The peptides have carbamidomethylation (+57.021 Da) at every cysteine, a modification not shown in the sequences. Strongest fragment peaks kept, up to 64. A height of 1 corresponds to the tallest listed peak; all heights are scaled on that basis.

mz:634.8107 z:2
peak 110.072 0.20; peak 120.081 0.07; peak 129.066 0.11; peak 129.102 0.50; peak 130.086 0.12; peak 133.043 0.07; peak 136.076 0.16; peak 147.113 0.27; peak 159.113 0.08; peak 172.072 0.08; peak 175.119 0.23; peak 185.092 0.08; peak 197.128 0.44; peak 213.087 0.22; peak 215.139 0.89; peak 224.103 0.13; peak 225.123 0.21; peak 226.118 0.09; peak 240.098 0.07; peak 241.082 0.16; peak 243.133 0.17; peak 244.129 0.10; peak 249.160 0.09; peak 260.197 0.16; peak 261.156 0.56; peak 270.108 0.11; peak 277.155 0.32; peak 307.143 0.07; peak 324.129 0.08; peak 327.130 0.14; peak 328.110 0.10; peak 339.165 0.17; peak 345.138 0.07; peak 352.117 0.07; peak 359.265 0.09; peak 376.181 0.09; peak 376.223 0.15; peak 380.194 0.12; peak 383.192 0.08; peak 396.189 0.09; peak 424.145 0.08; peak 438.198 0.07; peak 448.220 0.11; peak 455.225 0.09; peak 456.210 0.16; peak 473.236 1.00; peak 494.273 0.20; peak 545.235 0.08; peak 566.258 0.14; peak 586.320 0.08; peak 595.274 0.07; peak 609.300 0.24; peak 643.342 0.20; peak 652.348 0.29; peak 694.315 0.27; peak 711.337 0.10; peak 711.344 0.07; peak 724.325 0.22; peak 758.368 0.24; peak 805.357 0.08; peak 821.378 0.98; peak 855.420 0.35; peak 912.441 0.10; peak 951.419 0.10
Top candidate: ELNGPN[Deamidated]GLPDNK, probability 99%
Molecular formula: C53H85N15O21
Calculated mass: 1267.6044 Da
Precursor mass error: +1.9 ppm
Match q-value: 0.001
Observed mass: 1267.607 Da
Matched peaks:
473.24  y4
215.14  a2
261.16  y2
129.10  y1-H2O
855.42  y8
147.11  y1
758.37  y7
213.09  int(PN[Deamidated])
225.12  b2-H2O
643.34  y6
243.13  b2
339.17  b3-H2O
456.21  y4-NH3
327.13  int(PDN)
130.09  y1-NH3
270.11  int(GPN[Deamidated])
244.13  y2-NH3
912.44  y9
376.18  y3
396.19  b4-H2O
455.23  y4-H2O
185.09  int(PN[Deamidated]-CO)
586.32  y5
383.19  int(PN[Deamidated]GL)
172.07  int(NG)
595.27  int(PN[Deamidated]GLPD)

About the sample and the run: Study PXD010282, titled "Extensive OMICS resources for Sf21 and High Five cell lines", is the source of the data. Species listed for the study: Spodoptera frugiperda and Trichoplusia ni. Experimental condition: strain: Sf21; material: cells; extract: tryptic peptides, high pH reversed-phase prefractionated; method: MaxQuant Andromeda peak list, HCD FTMS. Peptides were generated by digestion with trypsin. The peak lists were processed by MaxQuant, which moves fragments of known charge to their 1+ m/z.